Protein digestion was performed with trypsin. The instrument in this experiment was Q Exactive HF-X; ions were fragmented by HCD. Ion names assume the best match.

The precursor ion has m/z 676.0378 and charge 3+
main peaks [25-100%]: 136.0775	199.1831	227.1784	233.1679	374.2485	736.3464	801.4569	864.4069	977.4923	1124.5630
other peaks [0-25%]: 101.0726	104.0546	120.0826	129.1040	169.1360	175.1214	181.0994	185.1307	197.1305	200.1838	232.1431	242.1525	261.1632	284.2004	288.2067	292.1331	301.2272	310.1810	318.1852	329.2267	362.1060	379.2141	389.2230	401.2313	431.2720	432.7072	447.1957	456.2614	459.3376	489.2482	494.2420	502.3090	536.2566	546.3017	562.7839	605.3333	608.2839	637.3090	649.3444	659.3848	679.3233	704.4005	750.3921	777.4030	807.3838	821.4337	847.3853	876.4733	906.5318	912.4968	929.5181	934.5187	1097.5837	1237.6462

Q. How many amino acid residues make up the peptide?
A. 17 residues long.

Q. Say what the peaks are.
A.
  175.1214 y1 +R
  288.2067 y2 +L
  605.3333 y5 +TTD
  704.4005 y6 +V
  801.4569 y7 +P
  401.2313 y7²⁺
  929.5181 y8 +Q
  637.3090 b5
  750.3921 b6 +I
  821.4337 b7 +A
  934.5187 b8 +L
  1097.5837 b9 +Y
  912.4968 y8-NH3
  456.2614 y8-H2O²⁺
  101.0726 imm Q
  104.0546 imm M
  120.0826 imm F
  136.0775 imm Y

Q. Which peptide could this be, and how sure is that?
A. KTFEMIALYQPVTTDLR
Assignment confidence: very strong
Could also be: none
Probable second peptide in the scan: ILFIGAGANDFGR, 2+, precursor 675.87. Ions: b2 227.1784, y2 232.1431, b3 374.2485, y3 379.2141, y4 494.2420, y5 608.2839, y6 679.3233, y7 736.3464, y8 807.3838, y9 864.4069, y10 977.4923, y11 1124.5630, y12 1237.6462